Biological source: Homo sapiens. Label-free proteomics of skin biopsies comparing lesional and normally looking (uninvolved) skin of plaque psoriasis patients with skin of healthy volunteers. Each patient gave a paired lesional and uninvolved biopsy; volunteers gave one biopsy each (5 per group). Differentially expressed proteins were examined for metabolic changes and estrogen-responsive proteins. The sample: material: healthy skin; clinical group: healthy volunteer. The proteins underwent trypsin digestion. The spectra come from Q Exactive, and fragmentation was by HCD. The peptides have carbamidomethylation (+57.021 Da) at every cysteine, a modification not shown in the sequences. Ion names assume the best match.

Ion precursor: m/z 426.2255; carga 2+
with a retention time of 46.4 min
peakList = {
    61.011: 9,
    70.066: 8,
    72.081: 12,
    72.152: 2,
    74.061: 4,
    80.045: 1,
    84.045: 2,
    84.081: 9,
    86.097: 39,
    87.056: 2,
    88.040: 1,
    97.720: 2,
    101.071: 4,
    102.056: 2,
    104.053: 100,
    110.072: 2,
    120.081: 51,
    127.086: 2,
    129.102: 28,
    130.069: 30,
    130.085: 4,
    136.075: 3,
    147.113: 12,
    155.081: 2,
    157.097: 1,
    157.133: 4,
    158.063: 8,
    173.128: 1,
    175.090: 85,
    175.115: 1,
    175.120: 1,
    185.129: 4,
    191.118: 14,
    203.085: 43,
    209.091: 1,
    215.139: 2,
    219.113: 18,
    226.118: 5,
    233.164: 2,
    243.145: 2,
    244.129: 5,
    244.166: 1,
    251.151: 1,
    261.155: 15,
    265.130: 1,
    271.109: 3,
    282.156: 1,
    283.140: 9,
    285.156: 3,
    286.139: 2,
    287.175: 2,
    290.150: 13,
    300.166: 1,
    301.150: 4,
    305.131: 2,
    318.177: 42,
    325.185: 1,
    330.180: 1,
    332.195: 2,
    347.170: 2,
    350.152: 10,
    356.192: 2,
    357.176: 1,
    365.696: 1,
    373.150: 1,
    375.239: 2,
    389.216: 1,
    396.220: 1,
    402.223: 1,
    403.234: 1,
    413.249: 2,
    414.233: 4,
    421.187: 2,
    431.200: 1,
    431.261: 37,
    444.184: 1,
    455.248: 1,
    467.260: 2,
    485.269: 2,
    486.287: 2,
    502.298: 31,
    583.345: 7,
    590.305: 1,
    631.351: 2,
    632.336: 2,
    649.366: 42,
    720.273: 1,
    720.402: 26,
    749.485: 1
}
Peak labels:
y1: 147.11
y2: 261.16
y3: 318.18
y4: 431.26
y5: 502.30
y6: 649.37
y6 2+: 325.19
y7: 720.40
b2: 203.09
b3: 350.15
b4: 421.19
y1-H2O: 129.10
y1-NH3: 130.09
y2-H2O: 243.15
y2-NH3: 244.13
y3-H2O: 300.17
y3-NH3: 301.15
y4-H2O: 413.25
y4-NH3: 414.23
y5-NH3: 485.27
y6-NH3: 632.34
a2: 175.09
internal AI-CO: 157.13
internal AI: 185.13
internal AF-CO: 191.12
internal AF: 219.11
internal IGN: 285.16
internal AFA: 290.15
internal FAI: 332.20
internal AIGN: 356.19
internal FAIG: 389.22
internal AFAI: 403.23
immonium K-NH3: 84.08
immonium L/I: 86.10
immonium N: 87.06
immonium M: 104.05
immonium F: 120.08
Sequence: MAFAIGNK
Est. probability: 99%
Error: -0.8 ppm
Backbone bonds with an ion: 7 of 7
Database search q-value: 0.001
Protein match: Collagen alpha-3(VI) chain (COL6A3, P12111)
Position in protein: 578-585
Neutral mass: 850.436 Da
Peptide ends: one end was not made by the enzyme
Order taken from the database: none